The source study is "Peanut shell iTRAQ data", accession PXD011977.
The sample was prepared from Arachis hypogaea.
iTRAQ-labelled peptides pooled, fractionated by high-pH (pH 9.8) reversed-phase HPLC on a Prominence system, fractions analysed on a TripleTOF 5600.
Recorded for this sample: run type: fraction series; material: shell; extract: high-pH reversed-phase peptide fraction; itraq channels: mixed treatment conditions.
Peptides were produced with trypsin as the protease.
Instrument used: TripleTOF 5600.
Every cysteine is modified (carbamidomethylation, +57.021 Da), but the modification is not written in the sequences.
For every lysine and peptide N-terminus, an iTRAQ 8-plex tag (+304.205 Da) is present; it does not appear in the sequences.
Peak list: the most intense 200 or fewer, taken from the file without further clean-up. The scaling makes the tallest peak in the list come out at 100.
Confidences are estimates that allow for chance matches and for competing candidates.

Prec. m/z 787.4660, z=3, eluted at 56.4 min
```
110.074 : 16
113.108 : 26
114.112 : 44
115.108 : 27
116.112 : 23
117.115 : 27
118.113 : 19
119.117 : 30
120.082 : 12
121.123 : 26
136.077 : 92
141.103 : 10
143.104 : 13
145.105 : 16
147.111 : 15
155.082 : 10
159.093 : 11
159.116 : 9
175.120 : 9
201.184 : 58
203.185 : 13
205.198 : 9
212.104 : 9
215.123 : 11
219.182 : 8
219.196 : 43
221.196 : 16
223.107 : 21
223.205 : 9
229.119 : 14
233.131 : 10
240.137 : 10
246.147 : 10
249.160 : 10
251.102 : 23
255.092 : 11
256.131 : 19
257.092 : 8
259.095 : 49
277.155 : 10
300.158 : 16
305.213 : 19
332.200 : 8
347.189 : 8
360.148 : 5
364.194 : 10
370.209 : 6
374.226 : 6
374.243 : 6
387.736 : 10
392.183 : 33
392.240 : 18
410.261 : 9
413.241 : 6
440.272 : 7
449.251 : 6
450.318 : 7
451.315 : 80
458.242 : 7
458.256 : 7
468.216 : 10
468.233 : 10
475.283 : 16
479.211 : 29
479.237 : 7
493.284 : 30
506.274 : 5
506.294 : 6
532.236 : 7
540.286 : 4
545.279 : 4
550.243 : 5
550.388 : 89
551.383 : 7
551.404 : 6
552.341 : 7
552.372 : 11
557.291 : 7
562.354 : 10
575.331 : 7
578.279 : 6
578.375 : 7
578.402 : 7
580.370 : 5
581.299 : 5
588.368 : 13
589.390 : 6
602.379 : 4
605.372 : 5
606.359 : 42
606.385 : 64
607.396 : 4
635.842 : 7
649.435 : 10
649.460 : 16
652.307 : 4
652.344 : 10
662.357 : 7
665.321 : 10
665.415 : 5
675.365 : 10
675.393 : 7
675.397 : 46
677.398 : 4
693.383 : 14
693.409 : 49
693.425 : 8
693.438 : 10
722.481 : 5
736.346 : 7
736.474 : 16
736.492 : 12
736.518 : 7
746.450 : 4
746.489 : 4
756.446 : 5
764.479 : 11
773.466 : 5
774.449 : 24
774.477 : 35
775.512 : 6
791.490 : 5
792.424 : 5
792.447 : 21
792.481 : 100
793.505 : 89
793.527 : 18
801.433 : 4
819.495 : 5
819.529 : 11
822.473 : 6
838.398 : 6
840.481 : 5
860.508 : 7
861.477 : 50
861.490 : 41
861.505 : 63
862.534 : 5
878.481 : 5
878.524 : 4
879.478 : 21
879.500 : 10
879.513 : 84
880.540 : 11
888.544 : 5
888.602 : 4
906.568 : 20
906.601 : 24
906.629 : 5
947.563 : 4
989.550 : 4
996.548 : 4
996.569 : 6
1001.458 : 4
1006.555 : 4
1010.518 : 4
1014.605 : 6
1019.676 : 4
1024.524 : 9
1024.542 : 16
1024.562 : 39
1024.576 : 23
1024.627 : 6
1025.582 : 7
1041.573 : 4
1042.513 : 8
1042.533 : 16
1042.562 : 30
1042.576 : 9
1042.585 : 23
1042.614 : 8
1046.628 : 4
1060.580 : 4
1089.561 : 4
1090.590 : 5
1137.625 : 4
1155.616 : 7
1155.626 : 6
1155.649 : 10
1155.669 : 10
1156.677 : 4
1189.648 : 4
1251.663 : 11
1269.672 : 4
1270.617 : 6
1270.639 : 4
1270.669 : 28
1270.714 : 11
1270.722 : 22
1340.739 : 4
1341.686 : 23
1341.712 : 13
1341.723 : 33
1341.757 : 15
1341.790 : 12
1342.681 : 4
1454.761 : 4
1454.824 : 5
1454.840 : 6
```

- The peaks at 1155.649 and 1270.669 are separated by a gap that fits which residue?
  The gap equals 115.020 and corresponds to aspartate (D), which has a residue mass of 115.027.

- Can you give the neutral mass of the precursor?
  Subtract 1.00728 from the m/z and multiply the result by 3: 2359.376 Da.

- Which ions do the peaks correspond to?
  y1 at 451.315 | y2 at 550.388 | y3 at 649.460 | y4 at 736.492 | y5 at 793.505 | y6 at 906.601 | y7 at 1019.676 | b1 at 392.240 | b2 at 493.284 | b3 at 606.385 | b4 at 693.409 | b5 at 792.481 | b6 at 879.513 | b7 at 1042.576 | b8 at 1155.649 | b9 at 1270.669 | b10 at 1341.723 | b11 at 1454.824 | y5-H2O at 775.512 | y6-H2O at 888.602 | b2-H2O at 475.283 | b3-H2O at 588.368 | b4-H2O at 675.397 | b5-H2O at 774.477 | b6-H2O at 861.505 | b7-H2O at 1024.562 | a3 at 578.375 | a4 at 665.415 | a5 at 764.479 | internal SY-CO at 223.107 | internal LD at 229.119 | internal YL-CO at 249.160 | internal SY at 251.102 | internal YL at 277.155 | internal LDA at 300.158 | internal YLD at 392.183 | internal LDAI at 413.241 | immonium Y at 136.077 | cleaved tag at 305.213 | reporter ion at 113.108 | reporter ion at 114.112 | reporter ion at 115.108 | reporter ion at 116.112 | reporter ion at 117.115 | reporter ion at 118.113 | reporter ion at 119.117

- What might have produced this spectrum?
  #1 STISVSYLDAILGSVVK: 0.99

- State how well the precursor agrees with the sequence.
  A theoretical m/z of 787.4681 puts the error at -2.6 ppm.

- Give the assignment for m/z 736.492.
  m/z 736.492, ion y4, the last 4 residues (SVVK), charge 1+.